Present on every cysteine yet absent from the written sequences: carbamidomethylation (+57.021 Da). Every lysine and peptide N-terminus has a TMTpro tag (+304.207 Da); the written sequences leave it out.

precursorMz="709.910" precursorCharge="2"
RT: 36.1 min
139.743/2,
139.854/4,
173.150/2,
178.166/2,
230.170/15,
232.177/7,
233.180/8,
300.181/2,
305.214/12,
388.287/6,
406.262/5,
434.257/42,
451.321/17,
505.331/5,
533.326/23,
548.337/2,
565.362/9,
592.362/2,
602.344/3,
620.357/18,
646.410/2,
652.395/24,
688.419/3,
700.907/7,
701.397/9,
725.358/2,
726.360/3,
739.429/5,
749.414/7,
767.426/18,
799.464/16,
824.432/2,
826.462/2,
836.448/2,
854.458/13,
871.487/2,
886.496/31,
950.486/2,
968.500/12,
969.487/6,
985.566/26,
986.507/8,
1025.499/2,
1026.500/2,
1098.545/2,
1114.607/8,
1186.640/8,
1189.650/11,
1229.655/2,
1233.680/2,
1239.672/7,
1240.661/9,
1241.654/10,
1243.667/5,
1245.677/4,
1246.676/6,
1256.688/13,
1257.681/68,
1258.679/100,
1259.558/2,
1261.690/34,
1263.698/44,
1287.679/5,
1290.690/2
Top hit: EVSFSNK
Certainty: secure
PTMs: only the fixed ones
Theoretical neutral mass: 1417.8062 Da
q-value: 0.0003
Organism: Mus musculus
Measured neutral mass: 1417.805 Da
Order not fixed by the main ion series: none
Assigned peaks:
cleaved tag: 305.214
a1: 406.262
b1: 434.257
y1: 451.321
a2: 505.331
b2: 533.326
y2-17: 548.337
y2: 565.362
a3: 592.362
b3-18: 602.344
b3: 620.357
y3: 652.395
parent-18^2: 700.907
parent-17^2: 701.397
a4: 739.429
b4-18: 749.414
b4: 767.426
y4: 799.464
a5: 826.462
b5-18: 836.448
b5: 854.458
y5: 886.496
b6-18: 950.486
b6: 968.500
y6: 985.566

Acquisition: The sample was prepared from Mus musculus. Experimental condition: extract: streptavidin-enriched biotinylated proteins; fraction: fraction 7. Enzyme used for proteolysis: trypsin. Spectra were acquired by HCD fragmentation.